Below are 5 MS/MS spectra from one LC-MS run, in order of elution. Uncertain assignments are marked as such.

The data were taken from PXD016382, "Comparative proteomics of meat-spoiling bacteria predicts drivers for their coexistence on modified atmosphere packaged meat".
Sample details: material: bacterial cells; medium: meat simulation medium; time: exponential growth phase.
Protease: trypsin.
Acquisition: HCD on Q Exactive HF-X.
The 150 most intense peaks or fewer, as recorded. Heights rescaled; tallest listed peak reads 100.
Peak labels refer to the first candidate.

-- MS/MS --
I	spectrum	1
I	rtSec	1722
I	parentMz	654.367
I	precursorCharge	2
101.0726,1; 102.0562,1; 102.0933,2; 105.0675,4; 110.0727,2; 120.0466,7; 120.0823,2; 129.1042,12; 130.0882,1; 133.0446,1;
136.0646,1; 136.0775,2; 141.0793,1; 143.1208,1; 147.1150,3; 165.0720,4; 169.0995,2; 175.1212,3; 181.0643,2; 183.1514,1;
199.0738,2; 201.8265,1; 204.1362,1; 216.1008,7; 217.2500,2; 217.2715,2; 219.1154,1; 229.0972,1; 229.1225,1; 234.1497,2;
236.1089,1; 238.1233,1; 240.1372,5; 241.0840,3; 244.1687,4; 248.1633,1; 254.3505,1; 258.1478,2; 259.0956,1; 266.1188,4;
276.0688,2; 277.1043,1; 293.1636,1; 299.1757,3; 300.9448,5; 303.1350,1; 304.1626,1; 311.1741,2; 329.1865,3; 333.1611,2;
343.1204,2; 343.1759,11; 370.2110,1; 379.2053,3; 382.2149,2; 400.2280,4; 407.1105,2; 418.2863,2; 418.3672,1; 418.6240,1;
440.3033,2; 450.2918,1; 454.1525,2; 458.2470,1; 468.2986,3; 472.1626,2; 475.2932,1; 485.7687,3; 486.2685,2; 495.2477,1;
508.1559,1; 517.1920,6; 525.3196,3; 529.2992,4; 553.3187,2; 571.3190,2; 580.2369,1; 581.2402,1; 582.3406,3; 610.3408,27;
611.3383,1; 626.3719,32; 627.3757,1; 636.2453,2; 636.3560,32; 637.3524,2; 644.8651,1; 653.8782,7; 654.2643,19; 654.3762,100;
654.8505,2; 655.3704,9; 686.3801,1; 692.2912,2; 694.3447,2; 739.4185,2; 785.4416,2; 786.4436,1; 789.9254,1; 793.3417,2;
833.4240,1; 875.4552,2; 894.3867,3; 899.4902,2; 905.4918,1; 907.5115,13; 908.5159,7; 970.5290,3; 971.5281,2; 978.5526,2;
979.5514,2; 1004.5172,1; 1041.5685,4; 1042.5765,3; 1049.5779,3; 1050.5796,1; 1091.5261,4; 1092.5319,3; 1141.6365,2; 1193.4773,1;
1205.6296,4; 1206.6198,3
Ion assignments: no ion series assigned
Sequence: not identified
Observed mass: 1306.719 Da

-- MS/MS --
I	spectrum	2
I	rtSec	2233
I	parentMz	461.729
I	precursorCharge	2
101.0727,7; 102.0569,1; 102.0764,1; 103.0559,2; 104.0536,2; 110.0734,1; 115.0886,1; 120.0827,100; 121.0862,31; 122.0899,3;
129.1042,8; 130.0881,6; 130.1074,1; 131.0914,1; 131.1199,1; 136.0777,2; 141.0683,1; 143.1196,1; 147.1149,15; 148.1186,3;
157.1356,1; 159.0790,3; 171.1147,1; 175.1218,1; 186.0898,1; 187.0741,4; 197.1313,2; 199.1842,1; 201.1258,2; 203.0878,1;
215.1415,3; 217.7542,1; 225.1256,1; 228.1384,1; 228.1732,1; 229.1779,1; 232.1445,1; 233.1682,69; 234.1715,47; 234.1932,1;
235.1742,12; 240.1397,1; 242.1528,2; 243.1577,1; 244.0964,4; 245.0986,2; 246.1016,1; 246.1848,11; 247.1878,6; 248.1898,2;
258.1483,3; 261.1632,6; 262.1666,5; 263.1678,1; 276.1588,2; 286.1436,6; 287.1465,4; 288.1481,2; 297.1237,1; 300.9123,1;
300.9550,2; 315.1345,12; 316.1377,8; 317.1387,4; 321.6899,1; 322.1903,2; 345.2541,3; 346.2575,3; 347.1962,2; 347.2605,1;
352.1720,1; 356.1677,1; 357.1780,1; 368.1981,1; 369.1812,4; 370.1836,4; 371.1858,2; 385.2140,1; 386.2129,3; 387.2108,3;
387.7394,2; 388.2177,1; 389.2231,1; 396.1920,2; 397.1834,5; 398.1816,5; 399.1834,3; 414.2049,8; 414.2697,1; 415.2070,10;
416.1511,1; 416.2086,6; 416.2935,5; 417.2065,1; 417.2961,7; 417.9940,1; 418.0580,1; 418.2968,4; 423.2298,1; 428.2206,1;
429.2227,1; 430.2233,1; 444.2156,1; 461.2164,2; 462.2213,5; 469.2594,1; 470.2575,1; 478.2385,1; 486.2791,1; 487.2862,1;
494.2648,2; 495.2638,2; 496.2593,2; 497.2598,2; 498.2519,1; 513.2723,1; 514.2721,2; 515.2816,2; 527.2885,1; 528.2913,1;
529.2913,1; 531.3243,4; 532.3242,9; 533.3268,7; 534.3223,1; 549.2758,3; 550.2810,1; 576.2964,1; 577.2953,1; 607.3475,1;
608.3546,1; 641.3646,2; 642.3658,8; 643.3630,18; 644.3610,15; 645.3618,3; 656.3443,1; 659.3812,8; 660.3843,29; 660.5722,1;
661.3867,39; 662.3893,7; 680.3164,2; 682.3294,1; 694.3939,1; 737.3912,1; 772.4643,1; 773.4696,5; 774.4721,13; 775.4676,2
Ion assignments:
147.11: y1 +K
276.16: y2 +E
347.20: y3 +A
478.24: y4 +M
549.28: y5 +A
680.32: y6 +M
129.10: y1-18
130.09: y1-17
258.15: y2-18
225.13: b2-18
356.17: b3-18
102.06: a1
215.14: a2
104.05: imm(M)
130.11: y1-18 M+1
131.09: y1-17 M+1
148.12: y1 M+1
550.28: y5 M+1
Sequence: ELMAMAEK
Confidence: 90%
Modified residues: none
From protein: Putative motility gene repressor MogR (BTBSAS_40082, A0A1D2LUA1)
Residues: 27-34
Observed mass: 921.443 Da
Order not shown by the fragments: E1-L2
Probably mixed in: DAQIAFEK (2+, m/z 461.24): b2 187.07, b3 315.13, y3 423.23, b4 428.22, y4 494.26, y5 607.35

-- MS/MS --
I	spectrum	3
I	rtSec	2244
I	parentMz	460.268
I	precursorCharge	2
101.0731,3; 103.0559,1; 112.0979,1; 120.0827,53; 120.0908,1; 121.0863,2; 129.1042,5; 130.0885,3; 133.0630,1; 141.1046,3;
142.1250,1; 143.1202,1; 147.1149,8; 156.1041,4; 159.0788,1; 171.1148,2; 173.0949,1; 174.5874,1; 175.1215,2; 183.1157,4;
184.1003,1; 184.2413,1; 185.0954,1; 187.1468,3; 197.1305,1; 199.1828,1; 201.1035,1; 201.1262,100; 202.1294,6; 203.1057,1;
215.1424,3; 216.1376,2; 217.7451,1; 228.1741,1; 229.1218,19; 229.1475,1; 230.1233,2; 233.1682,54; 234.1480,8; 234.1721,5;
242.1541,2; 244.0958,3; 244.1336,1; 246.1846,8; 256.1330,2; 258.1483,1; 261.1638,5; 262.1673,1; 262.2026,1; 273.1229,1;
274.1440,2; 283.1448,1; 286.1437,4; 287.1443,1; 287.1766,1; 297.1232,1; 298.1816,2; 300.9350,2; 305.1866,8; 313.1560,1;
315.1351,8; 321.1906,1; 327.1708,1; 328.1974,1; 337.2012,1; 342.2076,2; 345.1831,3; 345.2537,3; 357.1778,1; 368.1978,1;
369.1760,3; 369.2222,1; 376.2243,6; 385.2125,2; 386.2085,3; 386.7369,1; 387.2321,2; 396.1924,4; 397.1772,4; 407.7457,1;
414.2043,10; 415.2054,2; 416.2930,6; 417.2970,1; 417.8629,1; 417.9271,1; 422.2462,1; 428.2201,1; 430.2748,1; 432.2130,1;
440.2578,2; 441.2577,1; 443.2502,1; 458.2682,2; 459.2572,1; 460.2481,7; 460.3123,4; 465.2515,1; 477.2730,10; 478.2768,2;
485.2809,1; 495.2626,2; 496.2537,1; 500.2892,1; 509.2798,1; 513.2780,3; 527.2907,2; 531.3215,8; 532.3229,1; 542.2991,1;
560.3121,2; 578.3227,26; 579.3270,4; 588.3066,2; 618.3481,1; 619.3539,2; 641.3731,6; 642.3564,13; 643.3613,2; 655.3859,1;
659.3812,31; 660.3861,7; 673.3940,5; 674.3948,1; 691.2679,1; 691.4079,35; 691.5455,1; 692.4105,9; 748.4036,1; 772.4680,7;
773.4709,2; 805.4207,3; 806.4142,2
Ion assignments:
147.11: y1 +K
234.15: y2 +S
305.19: y3 +A
376.22: y4 +A
477.27: y5 +T
578.32: y6 +T
691.41: y7 +L
229.12: b2 +DI
342.21: b3 +L
129.10: y1-18
130.09: y1-17
216.14: y2-18
287.18: y3-18
560.31: y6-18
673.39: y7-18
337.20: y7-18^2
201.13: a2
159.08: internal AS
173.09: internal TA
185.10: internal TT-18
187.15: internal LT-28
197.13: internal LT-18
203.11: internal TT
215.14: internal LT
244.13: internal TAA
256.13: internal TTA-18
274.14: internal TTA
345.18: internal TTAA
387.23: internal LTTA
202.13: a2 M+1
230.12: b2 M+1
478.28: y5 M+1
579.33: y6 M+1
674.39: y7-18 M+1
692.41: y7 M+1
Sequence: DILTTAASK
Confidence: 90%
Modified residues: none
From protein: Glutamyl-tRNA(Gln) amidotransferase subunit A (gatA, A0A1D2L951)
Residues: 84-92
Observed mass: 918.521 Da
Order not shown by the fragments: D1-I2

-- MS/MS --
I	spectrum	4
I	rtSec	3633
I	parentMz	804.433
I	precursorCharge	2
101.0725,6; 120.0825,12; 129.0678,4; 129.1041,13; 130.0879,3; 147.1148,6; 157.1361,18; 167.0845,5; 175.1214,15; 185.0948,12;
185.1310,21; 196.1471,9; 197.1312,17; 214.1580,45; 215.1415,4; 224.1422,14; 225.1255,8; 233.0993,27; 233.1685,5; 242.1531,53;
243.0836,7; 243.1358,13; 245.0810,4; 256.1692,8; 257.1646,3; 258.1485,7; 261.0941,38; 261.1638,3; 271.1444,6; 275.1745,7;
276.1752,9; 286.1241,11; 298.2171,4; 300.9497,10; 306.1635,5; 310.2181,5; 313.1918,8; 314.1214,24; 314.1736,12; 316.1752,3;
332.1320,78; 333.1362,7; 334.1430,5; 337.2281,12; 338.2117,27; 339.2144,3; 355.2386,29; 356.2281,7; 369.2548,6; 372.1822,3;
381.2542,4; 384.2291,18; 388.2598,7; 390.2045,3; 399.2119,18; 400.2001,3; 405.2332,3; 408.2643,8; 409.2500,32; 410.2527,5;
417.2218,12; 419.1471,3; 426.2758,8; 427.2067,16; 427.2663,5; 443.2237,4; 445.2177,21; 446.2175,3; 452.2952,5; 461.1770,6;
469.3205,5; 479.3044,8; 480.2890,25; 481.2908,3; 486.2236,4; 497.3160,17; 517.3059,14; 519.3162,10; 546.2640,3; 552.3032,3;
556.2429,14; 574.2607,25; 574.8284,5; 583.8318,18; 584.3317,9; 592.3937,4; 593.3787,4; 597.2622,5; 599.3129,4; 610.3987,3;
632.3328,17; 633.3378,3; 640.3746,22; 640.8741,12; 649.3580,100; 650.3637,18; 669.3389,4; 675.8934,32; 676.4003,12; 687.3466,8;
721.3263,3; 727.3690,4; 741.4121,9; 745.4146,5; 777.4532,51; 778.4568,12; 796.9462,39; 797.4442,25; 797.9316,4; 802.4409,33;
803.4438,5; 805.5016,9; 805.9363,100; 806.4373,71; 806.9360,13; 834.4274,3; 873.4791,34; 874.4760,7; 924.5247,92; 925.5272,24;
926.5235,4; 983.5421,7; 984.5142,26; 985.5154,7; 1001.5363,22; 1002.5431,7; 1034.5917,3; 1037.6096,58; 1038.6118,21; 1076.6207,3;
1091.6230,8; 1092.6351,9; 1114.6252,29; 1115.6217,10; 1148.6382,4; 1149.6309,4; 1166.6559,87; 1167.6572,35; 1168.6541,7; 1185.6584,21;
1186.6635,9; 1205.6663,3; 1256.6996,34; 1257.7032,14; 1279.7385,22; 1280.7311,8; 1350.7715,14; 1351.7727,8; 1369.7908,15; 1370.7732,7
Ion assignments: no ion series assigned
Sequence: none found
Observed mass: 1606.851 Da

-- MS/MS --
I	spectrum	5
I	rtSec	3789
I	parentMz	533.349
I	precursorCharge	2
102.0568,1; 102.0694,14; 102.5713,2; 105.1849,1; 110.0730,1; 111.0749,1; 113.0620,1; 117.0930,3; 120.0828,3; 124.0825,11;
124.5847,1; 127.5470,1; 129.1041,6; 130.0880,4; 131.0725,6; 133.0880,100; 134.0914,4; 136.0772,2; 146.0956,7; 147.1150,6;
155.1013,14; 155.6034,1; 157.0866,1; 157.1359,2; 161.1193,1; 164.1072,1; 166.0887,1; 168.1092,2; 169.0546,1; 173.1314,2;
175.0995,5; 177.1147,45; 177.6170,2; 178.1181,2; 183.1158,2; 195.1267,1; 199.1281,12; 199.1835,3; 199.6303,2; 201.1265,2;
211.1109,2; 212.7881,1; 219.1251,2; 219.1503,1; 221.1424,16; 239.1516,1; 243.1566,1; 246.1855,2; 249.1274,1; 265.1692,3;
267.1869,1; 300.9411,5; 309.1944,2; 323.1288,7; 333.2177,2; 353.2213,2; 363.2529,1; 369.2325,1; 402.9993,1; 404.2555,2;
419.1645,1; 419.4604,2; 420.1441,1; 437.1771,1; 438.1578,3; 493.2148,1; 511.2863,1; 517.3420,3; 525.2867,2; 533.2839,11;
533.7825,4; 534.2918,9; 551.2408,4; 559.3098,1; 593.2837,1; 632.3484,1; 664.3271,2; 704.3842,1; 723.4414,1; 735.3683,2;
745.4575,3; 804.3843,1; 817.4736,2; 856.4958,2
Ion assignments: no ion series assigned
Sequence: none found
Observed mass: 1064.683 Da